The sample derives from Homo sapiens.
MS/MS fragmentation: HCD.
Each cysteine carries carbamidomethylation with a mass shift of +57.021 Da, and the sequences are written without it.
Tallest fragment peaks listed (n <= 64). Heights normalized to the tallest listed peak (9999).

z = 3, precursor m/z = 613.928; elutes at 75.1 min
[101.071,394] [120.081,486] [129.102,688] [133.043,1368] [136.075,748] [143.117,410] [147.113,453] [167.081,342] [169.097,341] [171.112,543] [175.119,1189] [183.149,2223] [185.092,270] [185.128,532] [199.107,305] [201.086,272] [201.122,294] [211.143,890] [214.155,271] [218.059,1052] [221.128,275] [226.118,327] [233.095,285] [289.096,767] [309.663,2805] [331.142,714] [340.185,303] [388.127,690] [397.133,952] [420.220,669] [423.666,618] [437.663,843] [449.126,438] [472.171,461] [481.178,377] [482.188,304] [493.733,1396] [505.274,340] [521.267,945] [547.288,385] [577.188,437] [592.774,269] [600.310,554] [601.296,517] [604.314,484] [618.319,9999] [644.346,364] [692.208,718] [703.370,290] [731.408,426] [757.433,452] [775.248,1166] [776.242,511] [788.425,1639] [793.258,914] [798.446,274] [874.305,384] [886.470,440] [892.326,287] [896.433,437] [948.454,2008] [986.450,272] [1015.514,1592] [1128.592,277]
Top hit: CQCQDTVCGLPTGTSR
Match confidence: firm
PTMs: only the fixed ones
Elemental formula: C70H118N24O28S3
Bond coverage: 12 of 15
Neutral mass: 1838.762 Da
Order not fixed by the main ion series: C1-Q2, G13-S15
Explained peaks:
[101.071,394] [Q immonium] [120.081,486] [unknown] [129.102,688] [unknown] [133.043,1368] [a1] [136.075,748] [unknown] [143.117,410] [int. GL-CO] [147.113,453] [unknown] [167.081,342] [unknown] [169.097,341] [unknown] [171.112,543] [int. GL] [175.119,1189] [y1] [183.149,2223] [int. LP-CO] [185.092,270] [unknown] [185.128,532] [unknown] [199.107,305] [int. PT] [201.086,272] [unknown] [201.122,294] [int. TV] [211.143,890] [int. LP] [214.155,271] [unknown] [218.059,1052] [int. CG] [221.128,275] [unknown] [226.118,327] [unknown] [233.095,285] [unknown] [289.096,767] [b2] [309.663,2805] [y6(2+)] [331.142,714] [int. CGL] [340.185,303] [unknown] [388.127,690] [unknown] [397.133,952] [unknown] [420.220,669] [y4] [423.666,618] [unknown] [437.663,843] [unknown] [449.126,438] [b3] [472.171,461] [unknown] [481.178,377] [unknown] [482.188,304] [unknown] [493.733,1396] [unknown] [505.274,340] [unknown] [521.267,945] [y5] [547.288,385] [unknown] [577.188,437] [b4] [592.774,269] [unknown] [600.310,554] [y6-H2O] [601.296,517] [y6-NH3] [604.314,484] [unknown] [618.319,9999] [y6] [644.346,364] [unknown] [692.208,718] [b5] [703.370,290] [unknown] [731.408,426] [y7] [757.433,452] [unknown] [775.248,1166] [b6-H2O] [776.242,511] [unknown] [788.425,1639] [y8] [793.258,914] [b6] [798.446,274] [unknown] [874.305,384] [unknown] [886.470,440] [unknown] [892.326,287] [b7] [896.433,437] [unknown] [948.454,2008] [y9] [986.450,272] [unknown] [1015.514,1592] [unknown] [1128.592,277] [unknown]